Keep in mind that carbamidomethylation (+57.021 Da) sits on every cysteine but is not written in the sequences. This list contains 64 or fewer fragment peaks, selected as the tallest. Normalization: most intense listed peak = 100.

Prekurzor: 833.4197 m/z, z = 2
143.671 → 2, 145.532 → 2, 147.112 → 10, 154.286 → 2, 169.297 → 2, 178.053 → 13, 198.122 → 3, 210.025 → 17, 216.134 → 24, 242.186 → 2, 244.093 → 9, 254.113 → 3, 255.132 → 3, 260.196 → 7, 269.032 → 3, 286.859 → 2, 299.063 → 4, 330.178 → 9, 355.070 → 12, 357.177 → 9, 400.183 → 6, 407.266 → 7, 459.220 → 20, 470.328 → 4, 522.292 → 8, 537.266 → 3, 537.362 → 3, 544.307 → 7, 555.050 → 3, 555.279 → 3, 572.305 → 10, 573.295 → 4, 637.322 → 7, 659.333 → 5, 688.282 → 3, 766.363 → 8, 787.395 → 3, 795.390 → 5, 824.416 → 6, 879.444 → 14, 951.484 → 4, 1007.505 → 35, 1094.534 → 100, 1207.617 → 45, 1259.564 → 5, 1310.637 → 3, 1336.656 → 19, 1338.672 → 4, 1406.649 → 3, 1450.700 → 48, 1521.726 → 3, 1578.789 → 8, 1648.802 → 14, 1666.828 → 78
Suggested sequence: SKNEISGALEDDFLK
P(correct): 99%
Chemical formula: C72H116N18O27; Calculated monoisotopic mass: 1664.8257 Da; Precursor error: -0.5 ppm; Bond coverage: 13 of 14; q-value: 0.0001; Source protein: NKAP domain containing 1 (Nkapd1, E9PUQ3); Protein positions: 75-89; Measured neutral mass: 1664.825 Da
Annotated peaks: 147.112 is y1 +K; 260.196 is y2 +L; 407.266 is y3 +F; 522.292 is y4 +D; 637.322 is y5 +D; 766.363 is y6 +E; 879.444 is y7 +L; 1007.505 is y9 +GA; 1094.534 is y10 +S; 1207.617 is y11 +I; 1336.656 is y12 +E; 1450.700 is y13 +N; 1578.789 is y14 +K; 216.134 is b2 +SK; 330.178 is b3 +N; 459.220 is b4 +E; 572.305 is b5 +I; 659.333 is b6 +S; 787.395 is b8 +GA; 1259.564 is b12; 1406.649 is b13 +F; 242.186 is y2-H2O; 198.122 is b2-H2O; 555.279 is b5-NH3; 544.307 is a5; 824.416 is parent-H2O++; 244.093 is internal NE; 357.177 is internal NEI

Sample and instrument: Sampled organism(s): Mus musculus. Experimental condition: strain: GC-1 spermatogonial cell line; material: cell lysate; genotype: Flag-SENP8 overexpression; extract: anti-Flag immunoprecipitation, in-gel digest. Protease: trypsin. MS/MS acquired on Orbitrap Fusion Lumos. Fragment peaks have been charge-reduced to 1+ wherever their charge could be determined.